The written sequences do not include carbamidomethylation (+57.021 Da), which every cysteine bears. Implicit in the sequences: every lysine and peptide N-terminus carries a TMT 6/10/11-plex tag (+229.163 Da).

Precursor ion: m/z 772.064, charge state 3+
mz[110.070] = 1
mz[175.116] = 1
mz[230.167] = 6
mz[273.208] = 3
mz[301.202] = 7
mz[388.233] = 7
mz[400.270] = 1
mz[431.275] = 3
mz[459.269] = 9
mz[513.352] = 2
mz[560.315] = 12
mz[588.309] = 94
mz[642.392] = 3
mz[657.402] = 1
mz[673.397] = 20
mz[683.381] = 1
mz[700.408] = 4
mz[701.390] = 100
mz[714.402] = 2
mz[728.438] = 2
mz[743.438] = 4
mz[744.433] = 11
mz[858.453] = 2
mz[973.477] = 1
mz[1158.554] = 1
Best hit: AVLETPSTQGQDGSPESLIR, 90%
Molecular formula: C95[13C]4H165N26[15N]O36
Monoisotopic mass: 2313.2015 Da
Intensity explained: 11%
From protein: Cullin-9 (Cul9, Q80TT8)
Position in protein: 936-955
Taxon: Mus musculus
Observed mass: 2313.170 Da
Order taken from the database: P6-Q9, G10-Q11, G13-S14, P15-I19
Annotation:
mz[110.070] = 1 [?]
mz[175.116] = 1 [y1]
mz[230.167] = 6 [intact tag]
mz[273.208] = 3 [a1]
mz[301.202] = 7 [b1]
mz[388.233] = 7 [?]
mz[400.270] = 1 [b2]
mz[431.275] = 3 [?]
mz[459.269] = 9 [?]
mz[513.352] = 2 [b3]
mz[560.315] = 12 [?]
mz[588.309] = 94 [?]
mz[642.392] = 3 [b4]
mz[657.402] = 1 [?]
mz[673.397] = 20 [?]
mz[683.381] = 1 [?]
mz[700.408] = 4 [?]
mz[701.390] = 100 [?]
mz[714.402] = 2 [y6]
mz[728.438] = 2 [?]
mz[743.438] = 4 [b5]
mz[744.433] = 11 [?]
mz[858.453] = 2 [y8]
mz[973.477] = 1 [y9]
mz[1158.554] = 1 [y11]

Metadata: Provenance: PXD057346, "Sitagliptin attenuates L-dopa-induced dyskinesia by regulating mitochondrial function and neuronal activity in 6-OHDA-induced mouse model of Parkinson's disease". Organism of origin: Mus musculus. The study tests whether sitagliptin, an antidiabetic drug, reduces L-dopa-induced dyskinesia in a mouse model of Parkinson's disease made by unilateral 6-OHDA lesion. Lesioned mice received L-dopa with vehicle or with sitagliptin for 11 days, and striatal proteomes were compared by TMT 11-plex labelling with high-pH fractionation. For digestion, trypsin was used. Run on Orbitrap Exploris 240, fragmented with HCD.